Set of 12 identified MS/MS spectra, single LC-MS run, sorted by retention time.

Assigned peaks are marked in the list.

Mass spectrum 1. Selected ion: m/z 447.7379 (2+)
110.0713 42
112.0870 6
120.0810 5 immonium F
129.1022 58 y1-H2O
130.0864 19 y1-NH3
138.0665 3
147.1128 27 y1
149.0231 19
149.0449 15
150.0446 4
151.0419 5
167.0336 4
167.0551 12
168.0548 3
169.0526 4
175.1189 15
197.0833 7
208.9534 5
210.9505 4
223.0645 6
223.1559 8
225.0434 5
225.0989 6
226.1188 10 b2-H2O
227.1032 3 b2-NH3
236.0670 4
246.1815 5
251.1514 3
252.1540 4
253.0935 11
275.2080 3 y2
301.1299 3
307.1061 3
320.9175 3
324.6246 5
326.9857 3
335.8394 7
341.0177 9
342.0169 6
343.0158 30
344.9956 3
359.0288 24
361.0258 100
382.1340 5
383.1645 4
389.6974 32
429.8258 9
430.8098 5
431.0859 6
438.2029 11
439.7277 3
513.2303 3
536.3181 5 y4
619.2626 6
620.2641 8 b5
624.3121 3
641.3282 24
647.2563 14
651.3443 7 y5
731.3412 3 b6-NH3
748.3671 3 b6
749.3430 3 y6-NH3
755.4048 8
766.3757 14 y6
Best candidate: KDDFNKK, probability 99%
Elemental formula: C39H63N11O13
Intensity explained: 24%
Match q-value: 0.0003

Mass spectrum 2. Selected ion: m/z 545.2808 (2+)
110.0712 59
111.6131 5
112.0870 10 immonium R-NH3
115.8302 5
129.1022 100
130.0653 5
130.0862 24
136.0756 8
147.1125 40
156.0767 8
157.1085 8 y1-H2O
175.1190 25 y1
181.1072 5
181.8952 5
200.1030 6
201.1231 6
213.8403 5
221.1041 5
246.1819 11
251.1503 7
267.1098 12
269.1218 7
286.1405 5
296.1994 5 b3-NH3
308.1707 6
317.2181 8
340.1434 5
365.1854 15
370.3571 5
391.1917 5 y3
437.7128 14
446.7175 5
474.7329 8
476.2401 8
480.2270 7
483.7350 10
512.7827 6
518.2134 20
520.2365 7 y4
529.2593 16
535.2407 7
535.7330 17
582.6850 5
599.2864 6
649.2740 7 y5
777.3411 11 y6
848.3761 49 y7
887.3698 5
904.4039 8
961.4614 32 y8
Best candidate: KLAQEESER, probability 99%
Elemental formula: C44H76N14O18
Intensity explained: 24%
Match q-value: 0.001

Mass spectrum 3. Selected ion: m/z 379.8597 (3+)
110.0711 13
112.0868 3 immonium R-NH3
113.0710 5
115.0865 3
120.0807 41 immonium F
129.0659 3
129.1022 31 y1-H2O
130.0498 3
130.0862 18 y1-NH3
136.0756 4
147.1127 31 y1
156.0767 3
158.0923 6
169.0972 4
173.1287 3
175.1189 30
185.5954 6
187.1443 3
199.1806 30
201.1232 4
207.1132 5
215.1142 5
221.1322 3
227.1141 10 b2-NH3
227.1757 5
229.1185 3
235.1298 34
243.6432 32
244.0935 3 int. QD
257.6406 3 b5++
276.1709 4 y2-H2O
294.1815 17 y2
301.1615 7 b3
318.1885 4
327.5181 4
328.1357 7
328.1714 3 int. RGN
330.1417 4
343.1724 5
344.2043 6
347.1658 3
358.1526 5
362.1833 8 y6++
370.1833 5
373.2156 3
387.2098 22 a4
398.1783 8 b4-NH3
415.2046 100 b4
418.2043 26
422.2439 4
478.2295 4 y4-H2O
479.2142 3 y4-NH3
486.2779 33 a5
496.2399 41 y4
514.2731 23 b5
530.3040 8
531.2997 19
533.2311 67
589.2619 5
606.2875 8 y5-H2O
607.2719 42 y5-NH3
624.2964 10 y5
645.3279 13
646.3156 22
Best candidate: SRGNVQDSFK, probability 99%
Elemental formula: C47H76N16O17
Intensity explained: 53%
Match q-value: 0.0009

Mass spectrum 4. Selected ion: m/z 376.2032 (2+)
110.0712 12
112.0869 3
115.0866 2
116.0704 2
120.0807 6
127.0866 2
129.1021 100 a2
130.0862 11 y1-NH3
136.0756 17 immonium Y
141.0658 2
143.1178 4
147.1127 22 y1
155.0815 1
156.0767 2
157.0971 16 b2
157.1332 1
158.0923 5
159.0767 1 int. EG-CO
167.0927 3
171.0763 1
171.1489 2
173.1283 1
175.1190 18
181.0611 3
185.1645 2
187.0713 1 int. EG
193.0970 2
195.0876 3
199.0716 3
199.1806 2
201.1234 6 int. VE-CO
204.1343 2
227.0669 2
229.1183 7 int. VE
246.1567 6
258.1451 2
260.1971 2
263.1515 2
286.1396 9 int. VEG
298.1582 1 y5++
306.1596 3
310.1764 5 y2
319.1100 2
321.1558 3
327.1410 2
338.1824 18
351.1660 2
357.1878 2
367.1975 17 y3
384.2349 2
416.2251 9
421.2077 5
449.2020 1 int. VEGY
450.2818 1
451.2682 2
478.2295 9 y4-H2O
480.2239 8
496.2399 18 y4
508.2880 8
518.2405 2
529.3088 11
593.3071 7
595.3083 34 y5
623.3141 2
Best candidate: GVVEGYK, probability 95%
Elemental formula: C34H54N8O11
Intensity explained: 60%
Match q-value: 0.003

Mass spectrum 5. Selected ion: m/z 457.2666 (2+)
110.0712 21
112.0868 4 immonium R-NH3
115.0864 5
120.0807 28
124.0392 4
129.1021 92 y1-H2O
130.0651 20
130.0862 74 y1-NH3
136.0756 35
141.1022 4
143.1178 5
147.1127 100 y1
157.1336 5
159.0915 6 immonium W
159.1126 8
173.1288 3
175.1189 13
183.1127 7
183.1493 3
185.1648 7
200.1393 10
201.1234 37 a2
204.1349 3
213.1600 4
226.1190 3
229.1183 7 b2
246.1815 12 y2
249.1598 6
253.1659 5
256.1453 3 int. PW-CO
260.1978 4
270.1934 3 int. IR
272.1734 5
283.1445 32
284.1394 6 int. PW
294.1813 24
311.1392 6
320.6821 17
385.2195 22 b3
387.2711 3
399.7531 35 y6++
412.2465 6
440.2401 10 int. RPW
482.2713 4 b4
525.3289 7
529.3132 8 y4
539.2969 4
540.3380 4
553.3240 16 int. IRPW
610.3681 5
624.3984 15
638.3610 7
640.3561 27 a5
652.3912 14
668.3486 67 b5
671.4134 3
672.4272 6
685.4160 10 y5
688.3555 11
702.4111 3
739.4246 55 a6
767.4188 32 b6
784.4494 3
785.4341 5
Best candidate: DIRPWVK, probability 99%
Elemental formula: C43H68N12O10
Intensity explained: 62%
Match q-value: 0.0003

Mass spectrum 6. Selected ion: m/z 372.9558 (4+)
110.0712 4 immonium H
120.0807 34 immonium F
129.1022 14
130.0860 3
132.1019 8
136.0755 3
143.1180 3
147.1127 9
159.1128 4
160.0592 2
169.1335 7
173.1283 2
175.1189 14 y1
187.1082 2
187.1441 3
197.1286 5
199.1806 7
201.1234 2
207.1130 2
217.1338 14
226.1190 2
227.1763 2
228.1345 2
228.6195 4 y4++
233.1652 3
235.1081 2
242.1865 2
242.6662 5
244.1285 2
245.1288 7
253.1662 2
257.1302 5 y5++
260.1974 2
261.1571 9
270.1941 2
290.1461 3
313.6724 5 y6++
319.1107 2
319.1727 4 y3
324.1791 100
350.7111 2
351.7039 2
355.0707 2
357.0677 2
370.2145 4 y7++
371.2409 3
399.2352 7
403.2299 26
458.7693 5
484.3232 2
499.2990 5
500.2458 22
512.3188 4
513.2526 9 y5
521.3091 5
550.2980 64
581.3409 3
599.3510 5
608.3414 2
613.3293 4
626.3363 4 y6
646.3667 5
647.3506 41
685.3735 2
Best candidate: MKTEFLLLGHGSR, probability 99%
Elemental formula: C66H109N19O18S
Intensity explained: 16%
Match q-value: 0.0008

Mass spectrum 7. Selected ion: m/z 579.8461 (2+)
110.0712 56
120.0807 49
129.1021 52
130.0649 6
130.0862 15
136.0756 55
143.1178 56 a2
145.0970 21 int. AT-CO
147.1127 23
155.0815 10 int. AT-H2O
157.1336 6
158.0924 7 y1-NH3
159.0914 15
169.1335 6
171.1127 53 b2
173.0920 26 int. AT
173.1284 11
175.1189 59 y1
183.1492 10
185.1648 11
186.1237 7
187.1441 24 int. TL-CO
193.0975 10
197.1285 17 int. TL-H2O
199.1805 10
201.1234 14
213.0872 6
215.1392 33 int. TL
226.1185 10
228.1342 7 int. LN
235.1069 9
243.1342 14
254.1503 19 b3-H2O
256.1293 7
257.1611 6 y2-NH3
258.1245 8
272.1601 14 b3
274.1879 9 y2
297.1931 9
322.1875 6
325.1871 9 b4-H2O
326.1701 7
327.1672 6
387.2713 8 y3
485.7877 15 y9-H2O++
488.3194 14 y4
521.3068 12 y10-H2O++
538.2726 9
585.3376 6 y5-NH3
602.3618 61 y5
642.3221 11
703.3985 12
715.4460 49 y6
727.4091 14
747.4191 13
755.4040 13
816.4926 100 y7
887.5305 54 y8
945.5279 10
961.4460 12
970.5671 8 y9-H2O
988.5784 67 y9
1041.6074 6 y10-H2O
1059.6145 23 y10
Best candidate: VATATLNTLVR, probability 99%
Elemental formula: C50H91N15O16
Intensity explained: 60%
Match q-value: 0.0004

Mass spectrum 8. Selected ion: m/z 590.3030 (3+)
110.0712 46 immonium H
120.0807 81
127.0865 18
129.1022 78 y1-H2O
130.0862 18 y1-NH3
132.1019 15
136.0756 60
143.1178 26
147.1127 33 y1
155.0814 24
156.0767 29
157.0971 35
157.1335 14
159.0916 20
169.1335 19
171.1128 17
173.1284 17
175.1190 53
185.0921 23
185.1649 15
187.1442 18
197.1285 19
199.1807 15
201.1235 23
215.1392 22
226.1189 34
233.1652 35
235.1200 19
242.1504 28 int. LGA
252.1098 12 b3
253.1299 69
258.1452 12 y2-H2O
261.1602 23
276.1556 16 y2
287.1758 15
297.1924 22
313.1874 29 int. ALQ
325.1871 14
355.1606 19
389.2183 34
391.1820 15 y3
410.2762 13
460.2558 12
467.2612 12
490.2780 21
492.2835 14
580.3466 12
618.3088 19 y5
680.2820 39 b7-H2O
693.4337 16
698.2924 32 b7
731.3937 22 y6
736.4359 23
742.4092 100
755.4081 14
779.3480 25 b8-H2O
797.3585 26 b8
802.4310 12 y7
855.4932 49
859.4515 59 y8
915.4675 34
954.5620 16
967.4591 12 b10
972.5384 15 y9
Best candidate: GGHVDMTVLGALQVDEK, probability 99%
Elemental formula: C75H125N21O26S
Intensity explained: 32%
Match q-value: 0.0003

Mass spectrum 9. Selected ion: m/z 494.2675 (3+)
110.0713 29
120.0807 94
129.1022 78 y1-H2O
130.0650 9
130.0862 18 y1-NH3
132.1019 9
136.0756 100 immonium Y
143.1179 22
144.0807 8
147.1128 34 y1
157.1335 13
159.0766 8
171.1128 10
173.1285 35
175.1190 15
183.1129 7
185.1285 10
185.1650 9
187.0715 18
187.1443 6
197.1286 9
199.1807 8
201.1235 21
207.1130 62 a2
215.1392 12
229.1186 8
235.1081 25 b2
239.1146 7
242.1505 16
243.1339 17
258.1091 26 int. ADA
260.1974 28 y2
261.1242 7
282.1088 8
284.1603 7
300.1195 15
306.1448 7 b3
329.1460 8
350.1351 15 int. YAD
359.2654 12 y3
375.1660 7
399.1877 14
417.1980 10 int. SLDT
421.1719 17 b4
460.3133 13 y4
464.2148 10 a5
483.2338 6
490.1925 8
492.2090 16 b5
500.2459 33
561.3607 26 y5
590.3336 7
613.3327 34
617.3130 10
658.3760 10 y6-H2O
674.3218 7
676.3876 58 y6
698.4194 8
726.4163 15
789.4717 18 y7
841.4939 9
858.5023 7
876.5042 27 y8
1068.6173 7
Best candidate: AYADALSLDTTVLK, probability 99%
Elemental formula: C66H109N15O23
Intensity explained: 50%
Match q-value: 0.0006

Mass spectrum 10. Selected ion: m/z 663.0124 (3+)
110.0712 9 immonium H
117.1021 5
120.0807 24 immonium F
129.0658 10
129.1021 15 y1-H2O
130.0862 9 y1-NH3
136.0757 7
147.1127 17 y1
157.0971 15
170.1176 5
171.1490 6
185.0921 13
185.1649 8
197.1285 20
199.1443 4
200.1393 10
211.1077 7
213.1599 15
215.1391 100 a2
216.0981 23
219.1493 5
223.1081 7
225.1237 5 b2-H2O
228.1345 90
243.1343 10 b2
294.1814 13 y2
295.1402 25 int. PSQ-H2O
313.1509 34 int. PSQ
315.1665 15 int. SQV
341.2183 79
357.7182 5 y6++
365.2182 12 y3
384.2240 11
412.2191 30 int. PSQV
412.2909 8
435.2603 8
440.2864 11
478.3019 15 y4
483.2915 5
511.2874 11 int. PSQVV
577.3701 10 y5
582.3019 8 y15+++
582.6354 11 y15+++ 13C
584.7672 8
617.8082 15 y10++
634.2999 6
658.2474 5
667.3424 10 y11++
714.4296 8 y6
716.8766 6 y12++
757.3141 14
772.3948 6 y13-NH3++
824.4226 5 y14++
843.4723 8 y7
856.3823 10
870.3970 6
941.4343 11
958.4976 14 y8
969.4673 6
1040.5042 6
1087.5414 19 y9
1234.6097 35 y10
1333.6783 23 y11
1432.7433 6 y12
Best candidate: EIPSQVVFEDEHVLAFK, probability 99%
Elemental formula: C92H139N21O28
Intensity explained: 54%
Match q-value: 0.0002

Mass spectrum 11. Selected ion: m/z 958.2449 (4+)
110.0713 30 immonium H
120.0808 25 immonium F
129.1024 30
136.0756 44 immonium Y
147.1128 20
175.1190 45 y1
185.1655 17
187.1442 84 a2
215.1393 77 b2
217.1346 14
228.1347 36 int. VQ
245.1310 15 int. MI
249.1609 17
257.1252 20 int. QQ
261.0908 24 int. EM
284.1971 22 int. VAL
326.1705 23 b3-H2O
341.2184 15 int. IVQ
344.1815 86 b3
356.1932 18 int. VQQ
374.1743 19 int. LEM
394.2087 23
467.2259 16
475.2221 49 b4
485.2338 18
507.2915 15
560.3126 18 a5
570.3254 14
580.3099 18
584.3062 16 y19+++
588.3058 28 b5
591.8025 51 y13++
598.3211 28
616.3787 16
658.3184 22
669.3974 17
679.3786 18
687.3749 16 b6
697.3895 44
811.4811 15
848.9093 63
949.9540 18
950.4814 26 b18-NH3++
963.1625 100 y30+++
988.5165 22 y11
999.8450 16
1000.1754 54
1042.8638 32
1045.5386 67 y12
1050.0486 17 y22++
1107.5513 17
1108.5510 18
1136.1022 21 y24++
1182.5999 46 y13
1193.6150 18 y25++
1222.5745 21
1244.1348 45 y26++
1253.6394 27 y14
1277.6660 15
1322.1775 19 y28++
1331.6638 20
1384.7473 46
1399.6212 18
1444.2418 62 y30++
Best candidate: TLEMIVQQPFGVTDTAGKYDVVALAHGGGTTGQAGALR, probability 90%
Elemental formula: C167H269N47O54S
Intensity explained: 64%
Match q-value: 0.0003

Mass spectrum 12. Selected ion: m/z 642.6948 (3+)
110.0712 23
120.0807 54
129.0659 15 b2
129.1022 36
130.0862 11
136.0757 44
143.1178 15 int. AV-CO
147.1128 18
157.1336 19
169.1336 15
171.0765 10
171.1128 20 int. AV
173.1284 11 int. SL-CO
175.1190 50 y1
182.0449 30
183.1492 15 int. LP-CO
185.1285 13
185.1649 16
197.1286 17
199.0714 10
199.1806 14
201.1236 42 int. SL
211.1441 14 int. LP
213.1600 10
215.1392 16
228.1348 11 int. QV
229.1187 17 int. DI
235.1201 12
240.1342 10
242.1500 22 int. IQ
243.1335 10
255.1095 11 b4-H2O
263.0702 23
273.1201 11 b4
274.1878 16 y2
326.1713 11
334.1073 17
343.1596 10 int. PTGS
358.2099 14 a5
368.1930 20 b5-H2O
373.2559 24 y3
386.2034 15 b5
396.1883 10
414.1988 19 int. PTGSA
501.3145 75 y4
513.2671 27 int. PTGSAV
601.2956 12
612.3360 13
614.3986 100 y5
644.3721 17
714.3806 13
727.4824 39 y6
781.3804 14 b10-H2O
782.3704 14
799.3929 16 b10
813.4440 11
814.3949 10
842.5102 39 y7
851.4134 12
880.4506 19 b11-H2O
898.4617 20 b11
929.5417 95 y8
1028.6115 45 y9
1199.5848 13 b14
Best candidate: GAGSLPTGSAVVSDIIQVVR, probability 99%
Elemental formula: C83H144N24O28
Intensity explained: 61%
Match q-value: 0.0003

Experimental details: Cleavage enzyme: trypsin. Note that the data were acquired on Orbitrap Exploris 480 with HCD fragmentation.